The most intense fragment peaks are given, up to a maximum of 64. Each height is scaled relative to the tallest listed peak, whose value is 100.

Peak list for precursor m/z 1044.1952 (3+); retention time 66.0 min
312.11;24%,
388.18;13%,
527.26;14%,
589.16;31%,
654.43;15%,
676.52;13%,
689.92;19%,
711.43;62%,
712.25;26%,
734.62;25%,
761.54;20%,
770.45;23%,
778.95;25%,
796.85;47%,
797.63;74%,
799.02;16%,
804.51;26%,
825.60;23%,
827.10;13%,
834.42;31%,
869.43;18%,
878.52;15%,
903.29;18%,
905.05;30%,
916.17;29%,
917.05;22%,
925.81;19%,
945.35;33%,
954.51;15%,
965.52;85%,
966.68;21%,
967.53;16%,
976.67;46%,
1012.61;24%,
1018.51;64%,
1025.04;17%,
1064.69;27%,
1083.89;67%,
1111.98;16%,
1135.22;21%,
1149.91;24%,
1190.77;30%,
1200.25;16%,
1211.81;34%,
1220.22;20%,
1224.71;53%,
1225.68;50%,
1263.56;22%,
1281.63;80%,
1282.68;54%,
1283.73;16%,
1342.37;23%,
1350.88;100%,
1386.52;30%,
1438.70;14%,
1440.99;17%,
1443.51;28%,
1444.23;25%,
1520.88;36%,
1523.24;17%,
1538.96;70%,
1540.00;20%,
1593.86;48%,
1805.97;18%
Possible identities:
#1 LVDPTSVTHLFNITPTIGC(cam)VMTGMIADAR (90%)
Modifications: carbamidomethylation on C19; Theoretical neutral mass: 3129.5661 Da; Explained intensity: 39%; Protein: Proteasome subunit alpha type (ACA1_260270, L8GG17); Protein's organism: Acanthamoeba castellanii; Residues the ladder does not order: L1-T14, P15-I17, T22-G23, M24-D27, A28-R29
Assigned peaks:
- 676.52: y6
- 796.85: y15²⁺
- 834.42: y8
- 869.43: b16²⁺ or y24³⁺
- 925.81: b17²⁺
- 945.35: b18-H2O²⁺
- 954.51: b18²⁺
- 965.52: y9
- 966.68: y9 iso1
- 1064.69: y10
- 1083.89: b20²⁺
- 1190.77: b22-H2O²⁺
- 1224.71: y11
- 1225.68: y11 iso1
- 1263.56: y12-H2O
- 1281.63: y12
- 1282.68: y12 iso1
- 1443.51: b27²⁺
- 1538.96: b14
- 1540.00: b14 iso1

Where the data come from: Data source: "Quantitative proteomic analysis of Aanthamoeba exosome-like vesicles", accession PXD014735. organism=Acanthamoeba castellanii. For digestion, trypsin was used. Fragmentation by CID; spectra measured on LTQ Orbitrap. Low-resolution MS/MS; allow 0.5 m/z on fragment masses.